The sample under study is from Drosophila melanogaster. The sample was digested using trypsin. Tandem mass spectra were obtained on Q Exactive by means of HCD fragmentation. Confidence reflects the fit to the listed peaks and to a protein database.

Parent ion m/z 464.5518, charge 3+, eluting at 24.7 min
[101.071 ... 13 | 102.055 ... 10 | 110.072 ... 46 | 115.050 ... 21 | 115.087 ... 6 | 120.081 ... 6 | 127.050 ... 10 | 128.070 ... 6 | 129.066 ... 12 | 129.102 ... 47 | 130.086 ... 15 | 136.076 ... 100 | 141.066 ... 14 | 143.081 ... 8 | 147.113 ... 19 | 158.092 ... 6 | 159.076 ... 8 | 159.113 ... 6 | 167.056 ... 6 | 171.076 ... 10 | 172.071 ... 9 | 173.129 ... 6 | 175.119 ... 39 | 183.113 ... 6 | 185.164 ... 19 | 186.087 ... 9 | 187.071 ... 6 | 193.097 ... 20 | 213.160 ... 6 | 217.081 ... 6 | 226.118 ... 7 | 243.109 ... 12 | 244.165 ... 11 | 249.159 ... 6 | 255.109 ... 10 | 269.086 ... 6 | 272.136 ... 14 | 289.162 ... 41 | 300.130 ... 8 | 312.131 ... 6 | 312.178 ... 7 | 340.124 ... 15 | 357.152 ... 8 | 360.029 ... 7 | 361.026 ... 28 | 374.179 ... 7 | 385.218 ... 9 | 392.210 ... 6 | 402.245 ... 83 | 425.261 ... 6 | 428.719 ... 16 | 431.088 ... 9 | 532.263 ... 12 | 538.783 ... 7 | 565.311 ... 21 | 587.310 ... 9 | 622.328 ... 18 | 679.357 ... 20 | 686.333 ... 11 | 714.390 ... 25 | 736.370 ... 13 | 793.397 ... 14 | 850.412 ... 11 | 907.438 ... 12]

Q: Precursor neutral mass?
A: 1390.634 Da. Working: subtract the proton mass 1.00728 from the m/z, then multiply by 3.

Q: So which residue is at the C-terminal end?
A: Arginine [R].

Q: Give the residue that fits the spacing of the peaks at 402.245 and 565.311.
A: A difference of 163.066 is observed; it matches tyrosine (Y), residue mass 163.063.

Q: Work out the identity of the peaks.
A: [(175.119, "y1"), (289.162, "y2"), (402.245, "y3"), (565.311, "y4"), (622.328, "y5"), (679.357, "y6"), (736.370, "y7"), (793.397, "y8"), (850.412, "y9"), (907.438, "y10"), (115.050, "b2"), (186.087, "b3"), (243.109, "b4"), (357.152, "b5"), (272.136, "y2-NH3"), (385.218, "y3-NH3"), (340.124, "b5-NH3"), (158.092, "a3"), (129.066, "GA internal"), (172.071, "GN internal"), (300.130, "GNQ internal"), (101.071, "imm Q"), (136.076, "imm Y")]

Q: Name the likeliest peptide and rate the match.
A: GGAGNQGGGGGGYINR 99%

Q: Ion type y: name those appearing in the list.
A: y1, y2, y3, y4, y5, y6, y7, y8, y9 and y10.